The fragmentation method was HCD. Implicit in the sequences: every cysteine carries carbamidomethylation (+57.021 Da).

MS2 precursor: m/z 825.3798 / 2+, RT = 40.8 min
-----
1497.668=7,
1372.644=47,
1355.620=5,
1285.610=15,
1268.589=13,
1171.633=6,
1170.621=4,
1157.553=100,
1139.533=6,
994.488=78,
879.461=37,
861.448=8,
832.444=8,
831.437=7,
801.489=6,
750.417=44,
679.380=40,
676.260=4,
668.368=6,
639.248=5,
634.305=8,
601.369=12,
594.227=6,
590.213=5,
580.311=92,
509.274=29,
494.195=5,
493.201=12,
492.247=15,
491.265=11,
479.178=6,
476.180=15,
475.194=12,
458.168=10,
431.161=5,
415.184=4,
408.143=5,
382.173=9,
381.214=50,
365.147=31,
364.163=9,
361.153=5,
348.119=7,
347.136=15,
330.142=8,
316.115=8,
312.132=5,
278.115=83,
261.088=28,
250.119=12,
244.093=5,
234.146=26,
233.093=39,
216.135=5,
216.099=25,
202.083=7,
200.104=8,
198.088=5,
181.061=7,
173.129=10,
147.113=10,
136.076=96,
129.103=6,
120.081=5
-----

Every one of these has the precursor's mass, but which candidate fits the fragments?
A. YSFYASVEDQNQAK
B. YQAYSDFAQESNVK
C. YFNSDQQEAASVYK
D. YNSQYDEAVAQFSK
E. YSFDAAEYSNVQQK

Candidate D. Matching b and y ions: 1 for A, 1 for B, 1 for C, 15 for D and 1 for E.

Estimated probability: 0.99
Fragment annotation: F immonium at 120.081, y1-H2O at 129.103, Y immonium at 136.076, y1 at 147.113, int(SQ-H2O) at 198.088, int(AQ) at 200.104, int(NS) at 202.083, int(SQ) at 216.099, y2-H2O at 216.135, y2 at 234.146, a2 at 250.119, b2-NH3 at 261.088, b2 at 278.115, int(NSQ-H2O) at 312.132, int(DEA) at 316.115, int(NSQ) at 330.142, b3-H2O at 347.136, b3-NH3 at 348.119, b3 at 365.147, y3 at 381.214, int(YDE) at 408.143, int(DEAV) at 415.184, b4-H2O at 475.194, b4-NH3 at 476.180, int(YDEA) at 479.178, y4-H2O at 491.265, y4-NH3 at 492.247, b4 at 493.201, y4 at 509.274, y5 at 580.311, y11-H2O++ at 634.305, b5-NH3 at 639.248, y6 at 679.380, y7 at 750.417, y8-H2O at 861.448, y8 at 879.461, y9 at 994.488, y10-H2O at 1139.533, y10 at 1157.553, y11-NH3 at 1268.589, y11 at 1285.610, y12-NH3 at 1355.620, y12 at 1372.644